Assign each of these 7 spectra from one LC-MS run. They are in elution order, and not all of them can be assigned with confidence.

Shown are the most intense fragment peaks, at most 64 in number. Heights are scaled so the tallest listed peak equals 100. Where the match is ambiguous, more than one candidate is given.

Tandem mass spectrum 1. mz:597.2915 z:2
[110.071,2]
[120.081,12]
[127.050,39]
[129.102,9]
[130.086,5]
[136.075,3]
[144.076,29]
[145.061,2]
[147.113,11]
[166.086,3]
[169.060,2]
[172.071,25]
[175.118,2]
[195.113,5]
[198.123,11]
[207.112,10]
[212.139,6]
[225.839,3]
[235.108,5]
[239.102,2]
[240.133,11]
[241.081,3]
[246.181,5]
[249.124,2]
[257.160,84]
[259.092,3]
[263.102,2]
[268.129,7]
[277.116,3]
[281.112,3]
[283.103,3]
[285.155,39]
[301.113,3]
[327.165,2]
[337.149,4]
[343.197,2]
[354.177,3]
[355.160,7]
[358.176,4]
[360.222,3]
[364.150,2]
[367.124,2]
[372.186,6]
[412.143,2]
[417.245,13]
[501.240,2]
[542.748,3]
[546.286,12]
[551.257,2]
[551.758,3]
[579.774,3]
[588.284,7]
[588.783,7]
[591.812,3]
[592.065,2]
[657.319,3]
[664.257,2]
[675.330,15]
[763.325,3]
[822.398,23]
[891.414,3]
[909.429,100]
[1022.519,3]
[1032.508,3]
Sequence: [Carbamidomethyl]-NLSFEEGNVK
Assignment confidence: probable
Other contenders: nothing close
Chemical formula: C51H80N14O19; Cleavages seen: 9 of 9; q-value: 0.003; Protein: AT-rich interactive domain-containing protein 2 (ARID2, Q68CP9)
Fragment ions:
[110.071,2] "?"
[120.081,12] "imm(F)"
[127.050,39] "?"
[129.102,9] "y1-H2O"
[130.086,5] "y1-NH3"
[136.075,3] "?"
[144.076,29] "a1"
[145.061,2] "?"
[147.113,11] "y1"
[166.086,3] "?"
[169.060,2] "?"
[172.071,25] "b1"
[175.118,2] "?"
[195.113,5] "?"
[198.123,11] "?"
[207.112,10] "int SF-CO"
[212.139,6] "?"
[225.839,3] "?"
[235.108,5] "int SF"
[239.102,2] "?"
[240.133,11] "?"
[241.081,3] "int EE-H2O"
[246.181,5] "y2"
[249.124,2] "int FE-CO"
[257.160,84] "a2"
[259.092,3] "int EE"
[263.102,2] "?"
[268.129,7] "b2-NH3"
[277.116,3] "int FE"
[281.112,3] "?"
[283.103,3] "int EGN-H2O"
[285.155,39] "b2"
[301.113,3] "int EGN"
[327.165,2] "?"
[337.149,4] "?"
[343.197,2] "y3-NH3"
[354.177,3] "b3-H2O"
[355.160,7] "b3-NH3"
[358.176,4] "?"
[360.222,3] "y3"
[364.150,2] "int SFE"
[367.124,2] "?"
[372.186,6] "b3"
[412.143,2] "?"
[417.245,13] "y4"
[501.240,2] "b4-H2O"
[542.748,3] "?"
[546.286,12] "y5"
[551.257,2] "?"
[551.758,3] "?"
[579.774,3] "?"
[588.284,7] "parent-H2O^2"
[588.783,7] "parent-NH3^2"
[591.812,3] "?"
[592.065,2] "?"
[657.319,3] "y6-H2O"
[664.257,2] "?"
[675.330,15] "y6"
[763.325,3] "?"
[822.398,23] "y7"
[891.414,3] "y8-H2O"
[909.429,100] "y8"
[1022.519,3] "y9"
[1032.508,3] "?"

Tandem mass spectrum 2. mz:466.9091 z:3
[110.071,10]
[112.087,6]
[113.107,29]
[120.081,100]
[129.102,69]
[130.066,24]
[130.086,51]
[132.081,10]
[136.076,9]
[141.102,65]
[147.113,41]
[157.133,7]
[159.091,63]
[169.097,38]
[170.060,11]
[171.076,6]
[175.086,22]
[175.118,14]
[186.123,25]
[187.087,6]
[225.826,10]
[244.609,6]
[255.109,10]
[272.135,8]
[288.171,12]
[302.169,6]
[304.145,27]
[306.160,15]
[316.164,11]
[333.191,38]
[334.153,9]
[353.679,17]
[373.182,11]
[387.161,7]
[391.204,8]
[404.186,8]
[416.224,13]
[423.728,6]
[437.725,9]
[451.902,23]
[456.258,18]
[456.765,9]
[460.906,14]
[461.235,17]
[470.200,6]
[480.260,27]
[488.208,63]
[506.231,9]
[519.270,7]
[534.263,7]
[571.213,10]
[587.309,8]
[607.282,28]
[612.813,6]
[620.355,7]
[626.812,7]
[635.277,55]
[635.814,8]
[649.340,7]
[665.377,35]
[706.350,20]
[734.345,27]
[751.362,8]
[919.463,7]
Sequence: TDRDFVK[Carbamidomethyl]FWK
Assignment confidence: probable
Other contenders: nothing close
Chemical formula: C66H95N17O17; Cleavages seen: 8 of 9; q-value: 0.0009; Protein: AT-rich interactive domain-containing protein 2 (ARID2, Q68CP9)
Fragment ions:
[110.071,10] "?"
[112.087,6] "imm(R-NH3)"
[113.107,29] "?"
[120.081,100] "imm(F)"
[129.102,69] "y1-H2O"
[130.066,24] "?"
[130.086,51] "y1-NH3"
[132.081,10] "?"
[136.076,9] "?"
[141.102,65] "?"
[147.113,41] "y1"
[157.133,7] "?"
[159.091,63] "imm(W)"
[169.097,38] "?"
[170.060,11] "?"
[171.076,6] "?"
[175.086,22] "?"
[175.118,14] "?"
[186.123,25] "?"
[187.087,6] "?"
[225.826,10] "?"
[244.609,6] "b4^2"
[255.109,10] "?"
[272.135,8] "int DR"
[288.171,12] "?"
[302.169,6] "?"
[304.145,27] "?"
[306.160,15] "int FW-CO"
[316.164,11] "y2-NH3"
[333.191,38] "y2"
[334.153,9] "int FW"
[353.679,17] "?"
[373.182,11] "b3"
[387.161,7] "int DRD"
[391.204,8] "?"
[404.186,8] "?"
[416.224,13] "?"
[423.728,6] "?"
[437.725,9] "?"
[451.902,23] "?"
[456.258,18] "y6^2"
[456.765,9] "?"
[460.906,14] "parent-H2O^3"
[461.235,17] "parent-NH3^3"
[470.200,6] "b4-H2O"
[480.260,27] "y3"
[488.208,63] "b4"
[506.231,9] "?"
[519.270,7] "int K[Carbamidomethyl]FW"
[534.263,7] "?"
[571.213,10] "?"
[587.309,8] "?"
[607.282,28] "a5"
[612.813,6] "?"
[620.355,7] "?"
[626.812,7] "b9^2"
[635.277,55] "b5"
[635.814,8] "?"
[649.340,7] "y9^2"
[665.377,35] "y4"
[706.350,20] "a6"
[734.345,27] "b6"
[751.362,8] "?"
[919.463,7] "b7"

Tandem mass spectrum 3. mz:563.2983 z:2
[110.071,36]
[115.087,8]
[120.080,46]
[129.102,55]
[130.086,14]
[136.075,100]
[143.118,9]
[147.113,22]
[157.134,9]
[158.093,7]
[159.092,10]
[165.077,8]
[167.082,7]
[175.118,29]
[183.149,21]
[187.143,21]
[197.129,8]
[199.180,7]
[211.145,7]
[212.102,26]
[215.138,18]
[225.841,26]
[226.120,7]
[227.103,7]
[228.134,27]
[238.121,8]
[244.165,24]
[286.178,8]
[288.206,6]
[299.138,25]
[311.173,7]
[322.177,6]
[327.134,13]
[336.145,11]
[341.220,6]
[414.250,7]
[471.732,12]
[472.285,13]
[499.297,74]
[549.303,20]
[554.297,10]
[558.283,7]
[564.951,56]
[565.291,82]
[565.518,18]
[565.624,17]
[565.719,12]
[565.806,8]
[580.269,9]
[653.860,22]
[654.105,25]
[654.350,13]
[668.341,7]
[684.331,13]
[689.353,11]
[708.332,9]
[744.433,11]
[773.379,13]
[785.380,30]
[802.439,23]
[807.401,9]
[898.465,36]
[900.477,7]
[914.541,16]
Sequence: GGILTST[Dehydrated]GFYK
Assignment confidence: outside chance
Other contenders: GGILTS[Dehydrated]TGFYK (outside chance)
Fragment ions for the leading candidate:
[110.071,36] "?"
[115.087,8] "?"
[120.080,46] "imm(F)"
[129.102,55] "y1-H2O"
[130.086,14] "y1-NH3"
[136.075,100] "imm(Y)"
[143.118,9] "?"
[147.113,22] "y1"
[157.134,9] "?"
[158.093,7] "?"
[159.092,10] "?"
[165.077,8] "?"
[167.082,7] "?"
[175.118,29] "?"
[183.149,21] "?"
[187.143,21] "?"
[197.129,8] "?"
[199.180,7] "?"
[211.145,7] "?"
[212.102,26] "?"
[215.138,18] "?"
[225.841,26] "?"
[226.120,7] "?"
[227.103,7] "?"
[228.134,27] "b3"
[238.121,8] "?"
[244.165,24] "?"
[286.178,8] "?"
[288.206,6] "?"
[299.138,25] "?"
[311.173,7] "?"
[322.177,6] "?"
[327.134,13] "?"
[336.145,11] "?"
[341.220,6] "b4"
[414.250,7] "?"
[471.732,12] "?"
[472.285,13] "?"
[499.297,74] "?"
[549.303,20] "?"
[554.297,10] "parent-H2O^2"
[558.283,7] "?"
[564.951,56] "?"
[565.291,82] "?"
[565.518,18] "?"
[565.624,17] "?"
[565.719,12] "?"
[565.806,8] "?"
[580.269,9] "y5-NH3"
[653.860,22] "?"
[654.105,25] "?"
[654.350,13] "?"
[668.341,7] "?"
[684.331,13] "y6"
[689.353,11] "?"
[708.332,9] "?"
[744.433,11] "?"
[773.379,13] "?"
[785.380,30] "y7"
[802.439,23] "?"
[807.401,9] "?"
[898.465,36] "y8"
[900.477,7] "?"
[914.541,16] "?"

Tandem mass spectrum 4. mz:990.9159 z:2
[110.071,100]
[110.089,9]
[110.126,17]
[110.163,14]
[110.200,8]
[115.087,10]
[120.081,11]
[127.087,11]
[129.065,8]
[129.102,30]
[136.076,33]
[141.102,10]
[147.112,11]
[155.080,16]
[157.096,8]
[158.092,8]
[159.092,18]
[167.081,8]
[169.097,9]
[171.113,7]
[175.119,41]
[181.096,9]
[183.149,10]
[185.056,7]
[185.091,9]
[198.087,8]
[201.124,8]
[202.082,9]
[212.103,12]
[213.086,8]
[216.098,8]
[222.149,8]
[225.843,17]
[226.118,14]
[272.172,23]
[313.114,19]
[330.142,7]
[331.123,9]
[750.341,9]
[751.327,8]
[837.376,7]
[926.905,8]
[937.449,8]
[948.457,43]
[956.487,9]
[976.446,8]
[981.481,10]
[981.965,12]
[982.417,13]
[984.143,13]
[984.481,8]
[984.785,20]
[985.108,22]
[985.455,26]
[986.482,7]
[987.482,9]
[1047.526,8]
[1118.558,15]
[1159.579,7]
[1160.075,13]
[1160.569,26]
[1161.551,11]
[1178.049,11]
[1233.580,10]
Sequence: QSYGLSMDFN[Deamidated]SPNDYNK
Assignment confidence: uncertain
Other contenders: nothing close
Fragment ions:
[110.071,100] "?"
[110.089,9] "?"
[110.126,17] "?"
[110.163,14] "?"
[110.200,8] "?"
[115.087,10] "?"
[120.081,11] "imm(F)"
[127.087,11] "?"
[129.065,8] "?"
[129.102,30] "y1-H2O"
[136.076,33] "imm(Y)"
[141.102,10] "?"
[147.112,11] "y1"
[155.080,16] "?"
[157.096,8] "?"
[158.092,8] "?"
[159.092,18] "?"
[167.081,8] "?"
[169.097,9] "?"
[171.113,7] "?"
[175.119,41] "?"
[181.096,9] "?"
[183.149,10] "?"
[185.056,7] "?"
[185.091,9] "?"
[198.087,8] "b2-H2O"
[201.124,8] "?"
[202.082,9] "?"
[212.103,12] "?"
[213.086,8] "?"
[216.098,8] "b2"
[222.149,8] "?"
[225.843,17] "?"
[226.118,14] "?"
[272.172,23] "?"
[313.114,19] "?"
[330.142,7] "?"
[331.123,9] "?"
[750.341,9] "y6"
[751.327,8] "?"
[837.376,7] "y7"
[926.905,8] "y16^2"
[937.449,8] "?"
[948.457,43] "?"
[956.487,9] "?"
[976.446,8] "?"
[981.481,10] "?"
[981.965,12] "?"
[982.417,13] "parent-NH3^2"
[984.143,13] "?"
[984.481,8] "?"
[984.785,20] "?"
[985.108,22] "?"
[985.455,26] "?"
[986.482,7] "?"
[987.482,9] "?"
[1047.526,8] "?"
[1118.558,15] "?"
[1159.579,7] "?"
[1160.075,13] "?"
[1160.569,26] "?"
[1161.551,11] "?"
[1178.049,11] "?"
[1233.580,10] "?"

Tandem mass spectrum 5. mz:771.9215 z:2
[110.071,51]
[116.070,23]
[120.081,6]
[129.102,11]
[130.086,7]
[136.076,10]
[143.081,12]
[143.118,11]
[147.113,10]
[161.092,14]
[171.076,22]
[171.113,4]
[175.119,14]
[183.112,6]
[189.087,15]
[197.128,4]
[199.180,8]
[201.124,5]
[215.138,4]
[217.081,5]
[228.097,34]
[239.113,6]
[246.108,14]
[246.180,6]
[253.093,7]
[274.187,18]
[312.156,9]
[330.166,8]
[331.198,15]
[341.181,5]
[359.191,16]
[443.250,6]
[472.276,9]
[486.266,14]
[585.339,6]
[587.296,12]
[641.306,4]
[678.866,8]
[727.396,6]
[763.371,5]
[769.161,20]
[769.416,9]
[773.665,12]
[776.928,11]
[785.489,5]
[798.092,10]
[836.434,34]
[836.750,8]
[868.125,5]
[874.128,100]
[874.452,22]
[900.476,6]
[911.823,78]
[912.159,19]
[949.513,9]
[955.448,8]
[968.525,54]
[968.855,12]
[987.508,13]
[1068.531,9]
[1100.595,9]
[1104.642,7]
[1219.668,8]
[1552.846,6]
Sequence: ISEILSESVVPDVR
Assignment confidence: probable
Other contenders: nothing close
Chemical formula: C67H115N17O24; Cleavages seen: 9 of 13; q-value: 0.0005; Protein: SWI/SNF-related matrix-associated actin-dependent regulator of chromatin subfamily E member 1 (SMARCE1, Q969G3)
Fragment ions:
[110.071,51] "?"
[116.070,23] "?"
[120.081,6] "?"
[129.102,11] "?"
[130.086,7] "?"
[136.076,10] "?"
[143.081,12] "?"
[143.118,11] "?"
[147.113,10] "?"
[161.092,14] "?"
[171.076,22] "?"
[171.113,4] "?"
[175.119,14] "y1"
[183.112,6] "b2-H2O"
[189.087,15] "?"
[197.128,4] "?"
[199.180,8] "?"
[201.124,5] "b2"
[215.138,4] "?"
[217.081,5] "?"
[228.097,34] "?"
[239.113,6] "?"
[246.108,14] "?"
[246.180,6] "?"
[253.093,7] "?"
[274.187,18] "y2"
[312.156,9] "b3-H2O"
[330.166,8] "b3"
[331.198,15] "?"
[341.181,5] "?"
[359.191,16] "?"
[443.250,6] "b4"
[472.276,9] "?"
[486.266,14] "y4"
[585.339,6] "y5"
[587.296,12] "?"
[641.306,4] "?"
[678.866,8] "?"
[727.396,6] "?"
[763.371,5] "?"
[769.161,20] "?"
[769.416,9] "?"
[773.665,12] "?"
[776.928,11] "?"
[785.489,5] "?"
[798.092,10] "?"
[836.434,34] "?"
[836.750,8] "?"
[868.125,5] "?"
[874.128,100] "?"
[874.452,22] "?"
[900.476,6] "y8"
[911.823,78] "?"
[912.159,19] "?"
[949.513,9] "?"
[955.448,8] "?"
[968.525,54] "?"
[968.855,12] "?"
[987.508,13] "y9"
[1068.531,9] "?"
[1100.595,9] "y10"
[1104.642,7] "?"
[1219.668,8] "?"
[1552.846,6] "?"

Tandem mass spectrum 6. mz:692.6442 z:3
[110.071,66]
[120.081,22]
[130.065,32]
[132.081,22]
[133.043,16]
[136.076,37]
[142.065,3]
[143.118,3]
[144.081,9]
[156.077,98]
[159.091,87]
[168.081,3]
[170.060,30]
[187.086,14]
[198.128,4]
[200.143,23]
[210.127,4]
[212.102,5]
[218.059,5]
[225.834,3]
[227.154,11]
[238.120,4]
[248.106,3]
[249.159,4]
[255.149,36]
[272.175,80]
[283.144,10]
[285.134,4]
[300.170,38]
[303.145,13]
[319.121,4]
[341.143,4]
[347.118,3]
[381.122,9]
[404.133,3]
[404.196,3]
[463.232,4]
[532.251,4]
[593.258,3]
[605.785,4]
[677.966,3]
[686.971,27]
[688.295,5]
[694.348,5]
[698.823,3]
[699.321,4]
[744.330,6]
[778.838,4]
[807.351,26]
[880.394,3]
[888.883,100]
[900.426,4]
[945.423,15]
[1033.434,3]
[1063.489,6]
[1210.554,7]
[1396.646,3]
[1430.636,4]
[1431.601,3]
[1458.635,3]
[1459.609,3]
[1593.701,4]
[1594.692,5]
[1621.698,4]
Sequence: WLYGC[Carbamidomethyl]WFYRPNETFH
Assignment confidence: secure
Other contenders: nothing close
Chemical formula: C101H126N24O23S; Cleavages seen: 12 of 14; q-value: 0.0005; Protein: Protein polybromo-1 (PBRM1, Q86U86)
Fragment ions:
[110.071,66] "imm(H)"
[120.081,22] "imm(F)"
[130.065,32] "?"
[132.081,22] "?"
[133.043,16] "imm(C(cam))"
[136.076,37] "imm(Y)"
[142.065,3] "?"
[143.118,3] "?"
[144.081,9] "?"
[156.077,98] "y1"
[159.091,87] "imm(W)"
[168.081,3] "?"
[170.060,30] "?"
[187.086,14] "?"
[198.128,4] "?"
[200.143,23] "?"
[210.127,4] "?"
[212.102,5] "int PN"
[218.059,5] "int GC[Carbamidomethyl]"
[225.834,3] "?"
[227.154,11] "?"
[238.120,4] "?"
[248.106,3] "?"
[249.159,4] "?"
[255.149,36] "?"
[272.175,80] "a2"
[283.144,10] "?"
[285.134,4] "y2-H2O"
[300.170,38] "b2"
[303.145,13] "y2"
[319.121,4] "int C[Carbamidomethyl]W-CO"
[341.143,4] "int PNE"
[347.118,3] "int C[Carbamidomethyl]W"
[381.122,9] "int YGC[Carbamidomethyl]"
[404.133,3] "?"
[404.196,3] "y3"
[463.232,4] "b3"
[532.251,4] "y8^2"
[593.258,3] "?"
[605.785,4] "y9^2"
[677.966,3] "?"
[686.971,27] "parent-NH3^3"
[688.295,5] "?"
[694.348,5] "?"
[698.823,3] "y10^2"
[699.321,4] "y10^2 13C"
[744.330,6] "y6"
[778.838,4] "y11^2"
[807.351,26] "y12^2"
[880.394,3] "?"
[888.883,100] "y13^2"
[900.426,4] "y7"
[945.423,15] "y14^2"
[1033.434,3] "?"
[1063.489,6] "y8"
[1210.554,7] "y9"
[1396.646,3] "y10"
[1430.636,4] "?"
[1431.601,3] "?"
[1458.635,3] "?"
[1459.609,3] "?"
[1593.701,4] "?"
[1594.692,5] "?"
[1621.698,4] "?"

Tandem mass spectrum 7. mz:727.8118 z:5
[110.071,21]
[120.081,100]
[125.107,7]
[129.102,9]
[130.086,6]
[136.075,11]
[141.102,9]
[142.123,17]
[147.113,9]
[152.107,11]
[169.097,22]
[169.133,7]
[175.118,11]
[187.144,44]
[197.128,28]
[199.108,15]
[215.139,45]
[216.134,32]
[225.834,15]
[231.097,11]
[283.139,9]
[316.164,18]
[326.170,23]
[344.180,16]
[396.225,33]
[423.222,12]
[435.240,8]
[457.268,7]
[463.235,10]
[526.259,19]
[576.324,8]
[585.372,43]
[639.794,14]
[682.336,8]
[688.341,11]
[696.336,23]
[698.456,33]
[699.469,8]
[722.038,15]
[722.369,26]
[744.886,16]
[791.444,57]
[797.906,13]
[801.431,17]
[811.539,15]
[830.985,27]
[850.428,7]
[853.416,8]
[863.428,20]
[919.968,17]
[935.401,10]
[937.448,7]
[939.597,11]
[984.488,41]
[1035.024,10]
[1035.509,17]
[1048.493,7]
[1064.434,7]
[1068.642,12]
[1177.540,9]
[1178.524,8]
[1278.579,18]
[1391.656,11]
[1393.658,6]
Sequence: unidentified

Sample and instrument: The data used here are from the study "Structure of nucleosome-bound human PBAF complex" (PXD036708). Biological source: Homo sapiens. The sample: strain: Expi293F; material: purified recombinant PBAF complex bound to acetylated nucleosome; treatment: DSS cross-linking with ADP-BeF3. Enzyme: trypsin. The spectra come from Q Exactive, and fragmentation was by HCD.